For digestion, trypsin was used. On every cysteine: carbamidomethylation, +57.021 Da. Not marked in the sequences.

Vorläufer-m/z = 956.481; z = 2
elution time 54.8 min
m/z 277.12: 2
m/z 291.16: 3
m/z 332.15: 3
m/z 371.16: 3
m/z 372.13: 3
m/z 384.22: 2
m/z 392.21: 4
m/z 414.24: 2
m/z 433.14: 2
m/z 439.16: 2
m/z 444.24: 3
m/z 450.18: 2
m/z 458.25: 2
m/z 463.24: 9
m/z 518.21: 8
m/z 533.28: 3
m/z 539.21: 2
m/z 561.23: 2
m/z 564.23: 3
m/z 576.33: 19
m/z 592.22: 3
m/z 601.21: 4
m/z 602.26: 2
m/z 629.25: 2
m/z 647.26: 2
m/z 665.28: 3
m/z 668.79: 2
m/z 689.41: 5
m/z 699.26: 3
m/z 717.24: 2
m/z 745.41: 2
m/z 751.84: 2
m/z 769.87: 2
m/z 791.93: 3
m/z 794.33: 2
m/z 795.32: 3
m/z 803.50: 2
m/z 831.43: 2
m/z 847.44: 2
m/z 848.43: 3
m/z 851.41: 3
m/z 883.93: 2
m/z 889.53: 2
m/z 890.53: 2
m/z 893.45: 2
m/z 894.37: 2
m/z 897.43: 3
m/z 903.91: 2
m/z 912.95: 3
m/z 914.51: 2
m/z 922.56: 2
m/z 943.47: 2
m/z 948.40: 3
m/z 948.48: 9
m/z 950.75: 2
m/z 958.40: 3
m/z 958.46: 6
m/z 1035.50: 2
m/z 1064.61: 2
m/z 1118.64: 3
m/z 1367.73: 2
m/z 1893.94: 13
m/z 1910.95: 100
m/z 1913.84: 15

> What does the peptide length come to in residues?
18 residues.

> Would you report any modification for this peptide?
No, none.

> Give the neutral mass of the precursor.
First m/z − 1.00728, then × 2: 1910.947 Da.

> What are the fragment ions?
[(291.16, "y3"), (332.15, "b3"), (371.16, "b4-H2O"), (392.21, "y4"), (463.24, "y5"), (518.21, "b5"), (576.33, "y6"), (647.26, "b6-H2O"), (665.28, "b6"), (689.41, "y7"), (794.33, "b7"), (889.53, "y9"), (897.43, "y17-NH3^2"), (1118.64, "y11")]

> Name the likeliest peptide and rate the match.
TTEGEFETQSLILATGSK
Confidence in the match: 0.99
Also possible: none in contention

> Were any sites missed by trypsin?
No site was missed.